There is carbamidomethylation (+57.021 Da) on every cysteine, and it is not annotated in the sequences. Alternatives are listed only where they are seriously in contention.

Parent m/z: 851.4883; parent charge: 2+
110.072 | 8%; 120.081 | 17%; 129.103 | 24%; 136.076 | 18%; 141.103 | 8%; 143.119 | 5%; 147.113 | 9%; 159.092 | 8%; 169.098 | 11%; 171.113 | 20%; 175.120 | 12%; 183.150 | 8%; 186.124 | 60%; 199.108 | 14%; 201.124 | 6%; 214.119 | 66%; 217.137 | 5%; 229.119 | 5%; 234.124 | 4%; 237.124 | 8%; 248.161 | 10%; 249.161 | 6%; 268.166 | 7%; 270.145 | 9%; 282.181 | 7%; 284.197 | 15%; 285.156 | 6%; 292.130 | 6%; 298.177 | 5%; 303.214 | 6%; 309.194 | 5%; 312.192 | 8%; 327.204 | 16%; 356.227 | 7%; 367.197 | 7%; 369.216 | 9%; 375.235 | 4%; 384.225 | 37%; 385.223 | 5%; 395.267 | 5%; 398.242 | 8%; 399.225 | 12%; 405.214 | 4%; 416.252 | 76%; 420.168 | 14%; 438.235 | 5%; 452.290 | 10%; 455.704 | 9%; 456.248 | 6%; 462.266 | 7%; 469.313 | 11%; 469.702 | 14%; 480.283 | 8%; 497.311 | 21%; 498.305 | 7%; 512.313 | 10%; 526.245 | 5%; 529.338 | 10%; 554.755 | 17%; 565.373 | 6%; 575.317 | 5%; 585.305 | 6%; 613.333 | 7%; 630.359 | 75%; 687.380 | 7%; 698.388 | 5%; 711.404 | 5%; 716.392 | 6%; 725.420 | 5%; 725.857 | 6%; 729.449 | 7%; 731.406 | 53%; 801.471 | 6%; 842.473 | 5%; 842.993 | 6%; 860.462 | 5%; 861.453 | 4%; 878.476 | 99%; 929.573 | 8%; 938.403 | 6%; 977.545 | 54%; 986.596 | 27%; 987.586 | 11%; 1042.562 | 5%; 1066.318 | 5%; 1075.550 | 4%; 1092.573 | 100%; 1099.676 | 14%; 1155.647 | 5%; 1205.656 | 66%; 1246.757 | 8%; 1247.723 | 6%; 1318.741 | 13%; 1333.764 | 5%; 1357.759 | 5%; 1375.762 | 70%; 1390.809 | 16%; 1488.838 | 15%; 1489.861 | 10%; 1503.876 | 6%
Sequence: NVIGLLDVFTPASSLR (strong)
Formula: C77H128N20O23
From protein: Mitogen-activated protein kinase 13 (MAPK13, O15264)
Peak labels:
1092.573	y(10)
878.476	y(8)
630.359	y(6)
1375.762	y(13)
214.119	b(2)
1205.656	y(11)
186.124	a(2)
977.545	y(9)
731.406	y(7)
384.225	b(4)
497.311	b(5)
171.113	int(IG)
120.081	Imm-F
327.204	b(3)
284.197	int(IGL)
1488.838	y(14)
199.108	int(TP)
1318.741	y(12)
175.120	y(1)
399.225	int(GLLD)
169.098	int(PA)
469.313	a(5)
270.145	int(TPA)
480.283	b(5)-NH3
141.103	int(PA-CO)
462.266	y(4)
613.333	y(6)-NH3
367.197	b(4)-NH3
456.248	int(PASSL)
201.124	int(SL)
842.473	p-H2O++
725.420	b(7)
1357.759	y(13)-H2O
229.119	int(LD)
143.119	int(IG-CO)
860.462	y(8)-H2O
309.194	b(3)-H2O
861.453	y(8)-NH3
1075.550	y(10)-NH3
375.235	y(3)

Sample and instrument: Species of origin: Homo sapiens. The spectra were recorded with HCD fragmentation.